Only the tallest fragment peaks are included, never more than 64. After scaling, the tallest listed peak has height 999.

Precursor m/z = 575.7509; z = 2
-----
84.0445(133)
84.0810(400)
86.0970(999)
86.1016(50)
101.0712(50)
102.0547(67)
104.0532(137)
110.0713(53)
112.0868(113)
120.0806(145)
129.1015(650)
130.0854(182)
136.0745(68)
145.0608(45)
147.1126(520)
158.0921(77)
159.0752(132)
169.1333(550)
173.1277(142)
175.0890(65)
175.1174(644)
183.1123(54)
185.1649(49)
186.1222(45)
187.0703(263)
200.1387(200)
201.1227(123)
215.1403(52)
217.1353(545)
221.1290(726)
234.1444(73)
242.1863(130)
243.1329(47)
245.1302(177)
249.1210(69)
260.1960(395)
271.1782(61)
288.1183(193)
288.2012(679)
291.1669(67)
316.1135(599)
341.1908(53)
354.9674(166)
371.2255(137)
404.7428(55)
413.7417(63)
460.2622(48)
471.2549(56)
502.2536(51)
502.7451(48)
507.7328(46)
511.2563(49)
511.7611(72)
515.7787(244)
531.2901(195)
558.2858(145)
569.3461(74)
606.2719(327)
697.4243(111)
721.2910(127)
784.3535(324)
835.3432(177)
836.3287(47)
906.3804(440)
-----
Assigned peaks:
175.1174	y1
606.2719	y5
721.2910	y6
835.3432	y7
906.3804	y8
245.1302	b2
158.0921	y1-NH3
217.1353	a2
86.0970	Imm-L/I
104.0532	Imm-M
112.0868	Imm-R-NH3
Peptide: IMANDGC(cam)VDR 0.99
Mods: carbamidomethylation on C7
Share of listed intensity explained: 29%
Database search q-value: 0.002
Source protein: Large ribosomal subunit protein uL14m (MRPL38, P35996)
Observed mass: 1149.487 Da
Residues the ladder does not order: I1-M2, G6-D9

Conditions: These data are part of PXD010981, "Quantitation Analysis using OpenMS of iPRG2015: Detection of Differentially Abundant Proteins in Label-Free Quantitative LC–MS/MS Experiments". organism=Saccharomyces cerevisiae. Experimental condition: strain: S288c (ATCC 204508); material: tryptic digest of whole cells with spiked-in protein digests; spike-in mixture: sample 1. Digestion: trypsin. The spectra come from Q Exactive, and fragmentation was by HCD.